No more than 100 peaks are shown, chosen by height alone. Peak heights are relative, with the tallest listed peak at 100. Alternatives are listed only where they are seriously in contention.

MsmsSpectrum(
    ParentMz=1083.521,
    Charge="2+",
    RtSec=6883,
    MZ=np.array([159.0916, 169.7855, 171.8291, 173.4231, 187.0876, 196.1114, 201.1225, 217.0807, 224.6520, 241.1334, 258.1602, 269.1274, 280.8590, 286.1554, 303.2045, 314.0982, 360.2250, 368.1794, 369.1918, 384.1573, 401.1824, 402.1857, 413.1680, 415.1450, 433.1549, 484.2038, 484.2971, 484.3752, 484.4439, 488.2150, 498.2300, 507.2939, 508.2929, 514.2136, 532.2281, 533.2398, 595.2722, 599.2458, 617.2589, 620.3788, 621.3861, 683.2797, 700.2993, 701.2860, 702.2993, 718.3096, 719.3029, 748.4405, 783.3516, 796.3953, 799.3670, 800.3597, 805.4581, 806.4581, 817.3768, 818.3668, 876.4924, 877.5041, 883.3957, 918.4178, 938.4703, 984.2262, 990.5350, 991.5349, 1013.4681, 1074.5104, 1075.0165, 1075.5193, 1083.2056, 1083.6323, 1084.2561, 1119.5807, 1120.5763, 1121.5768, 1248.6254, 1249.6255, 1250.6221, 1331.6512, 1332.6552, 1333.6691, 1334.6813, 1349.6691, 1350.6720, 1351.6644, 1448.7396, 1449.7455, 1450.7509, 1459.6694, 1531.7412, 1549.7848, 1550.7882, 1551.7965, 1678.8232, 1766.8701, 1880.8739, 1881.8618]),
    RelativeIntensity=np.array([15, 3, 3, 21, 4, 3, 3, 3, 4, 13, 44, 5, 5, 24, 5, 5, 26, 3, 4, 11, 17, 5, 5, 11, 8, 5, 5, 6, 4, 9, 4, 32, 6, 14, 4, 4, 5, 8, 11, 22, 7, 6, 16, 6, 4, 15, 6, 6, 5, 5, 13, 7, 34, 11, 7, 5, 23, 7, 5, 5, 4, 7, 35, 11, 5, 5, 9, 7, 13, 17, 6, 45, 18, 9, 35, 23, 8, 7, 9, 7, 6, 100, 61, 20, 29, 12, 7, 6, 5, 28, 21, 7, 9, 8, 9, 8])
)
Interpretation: WVDSETVTEENAGQLFGGVK
Confidence: 99%
Modifications: none
Formula: C95H144N24O34
Explained intensity: 77%
Protein's organism: Enterocloster citroniae
Measured neutral mass: 2165.027 Da
Residues whose order the peaks leave open: W1-V2, G18-K20
Ions assigned:
1349.6691: y13
1350.6720: y13 isotope
1119.5807: y11
258.1602: a2
1248.6254: y12
990.5350: y10
805.4581: y8
507.2939: y5
1448.7396: y14
1549.7848: y15
360.2250: y4
286.1554: b2
876.4924: y9
1249.6255: y12 isotope
620.3788: y6
1550.7882: y15 isotope
1351.6644: y13 2nd isotope
1120.5763: y11 isotope
401.1824: b3
700.2993: b6-H2O
159.0916: Imm-W
718.3096: b6
799.3670: b7-H2O
1449.7455: y14 isotope
806.4581: y8 isotope
991.5349: y10 isotope
617.2589: b5
1075.0165: p-NH3++
1121.5768: y11 2nd isotope
488.2150: b4
1678.8232: y16
1332.6552: y13-NH3
1880.8739: y18
599.2458: b5-H2O
433.1549: internal DSET
1250.6221: y12 2nd isotope
1881.8618: y18 isotope
621.3861: y6 isotope
1333.6691: y13-NH3 isotope
817.3768: b7
1551.7965: y15 2nd isotope
1075.5193: p-NH3++ isotope
1331.6512: y13-H2O
1450.7509: y14 2nd isotope
748.4405: y7
1334.6813: y13-NH3 2nd isotope
508.2929: y5 isotope
303.2045: y3
1074.5104: p-H2O++
918.4178: b8
402.1857: b3 isotope
201.1225: internal TV
217.0807: internal SE

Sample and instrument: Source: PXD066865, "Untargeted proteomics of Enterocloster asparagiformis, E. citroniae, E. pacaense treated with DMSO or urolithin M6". The sample: material: cell lysate; treatment: vehicle (DMSO); time: 4 h. For digestion, trypsin was used. Recorded on Orbitrap Fusion.